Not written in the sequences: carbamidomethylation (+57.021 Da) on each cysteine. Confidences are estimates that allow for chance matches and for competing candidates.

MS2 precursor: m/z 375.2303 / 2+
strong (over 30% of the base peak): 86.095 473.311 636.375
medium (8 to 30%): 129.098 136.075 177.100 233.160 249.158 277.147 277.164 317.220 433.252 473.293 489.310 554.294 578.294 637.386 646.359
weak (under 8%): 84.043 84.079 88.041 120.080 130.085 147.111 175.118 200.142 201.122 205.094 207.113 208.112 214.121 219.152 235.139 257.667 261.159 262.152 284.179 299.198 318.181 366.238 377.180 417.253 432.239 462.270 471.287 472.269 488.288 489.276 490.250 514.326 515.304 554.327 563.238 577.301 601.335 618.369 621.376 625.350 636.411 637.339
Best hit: LFTAIGK
Match probability: 0.75
Other candidates: something else (prob. 0.25)
Assigned peaks: y6 (636.375); immonium L/I (86.095); y5 (489.310); y3 (317.220); b4 (433.252); y5-H2O (471.287); immonium F (120.080); y1 (147.111); b2 (261.159); y1-NH3 (130.085); y6-H2O (618.369); y5-NH3 (472.269)

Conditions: Sampled organism(s): Homo sapiens. Experimental condition: strain: 414C2 induced pluripotent stem cell line; material: cells. The digestion used trypsin. The spectra were recorded on TripleTOF 5600.